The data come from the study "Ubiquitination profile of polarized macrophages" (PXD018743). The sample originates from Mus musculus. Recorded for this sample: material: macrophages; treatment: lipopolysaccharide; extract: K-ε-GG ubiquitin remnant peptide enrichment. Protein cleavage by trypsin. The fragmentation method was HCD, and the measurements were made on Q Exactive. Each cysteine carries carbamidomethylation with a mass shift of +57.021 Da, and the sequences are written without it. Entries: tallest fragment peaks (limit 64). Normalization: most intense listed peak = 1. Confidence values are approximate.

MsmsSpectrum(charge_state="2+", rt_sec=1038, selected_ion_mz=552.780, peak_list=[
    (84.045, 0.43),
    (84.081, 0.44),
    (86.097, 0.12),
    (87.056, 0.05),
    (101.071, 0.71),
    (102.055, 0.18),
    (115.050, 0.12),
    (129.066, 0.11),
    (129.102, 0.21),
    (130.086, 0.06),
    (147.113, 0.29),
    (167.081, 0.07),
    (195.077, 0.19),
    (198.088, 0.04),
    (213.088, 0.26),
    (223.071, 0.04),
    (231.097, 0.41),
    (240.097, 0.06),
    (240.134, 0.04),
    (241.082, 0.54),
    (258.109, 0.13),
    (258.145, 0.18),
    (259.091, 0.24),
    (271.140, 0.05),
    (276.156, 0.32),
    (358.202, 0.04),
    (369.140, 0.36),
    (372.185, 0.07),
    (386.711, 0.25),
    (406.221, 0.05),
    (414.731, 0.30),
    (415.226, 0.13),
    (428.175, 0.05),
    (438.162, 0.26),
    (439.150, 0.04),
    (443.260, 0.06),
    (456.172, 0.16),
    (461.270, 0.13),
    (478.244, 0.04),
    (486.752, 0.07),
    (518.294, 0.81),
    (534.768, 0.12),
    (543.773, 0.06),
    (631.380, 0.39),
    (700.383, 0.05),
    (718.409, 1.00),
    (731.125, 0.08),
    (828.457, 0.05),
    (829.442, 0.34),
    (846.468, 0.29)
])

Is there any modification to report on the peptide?
Yes, the following: a diglycine remnant of ubiquitin on K6.

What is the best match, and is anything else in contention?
{"EEQSLK[GG]EK": "99%"}

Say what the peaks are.
84.045 E-18 immonium, 84.081 K-17 immonium, 86.097 L/I immonium, 101.071 Q immonium, 102.055 a1, 129.102 y1-18, 130.086 y1-17, 147.113 y1, 231.097 a2, 240.097 internal EQ-18, 241.082 b2-18, 258.109 internal EQ, 258.145 y2-18, 259.091 b2, 276.156 y2, 369.140 b3-18, 372.185 internal K[GG]E, 414.731 y6-18(2+), 415.226 y6-17(2+), 443.260 internal SLK[GG], 456.172 b4-18, 518.294 y3, 543.773 p-18(2+), 631.380 y4, 718.409 y5, 828.457 y6-18, 829.442 y6-17, 846.468 y6

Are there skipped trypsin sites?
None.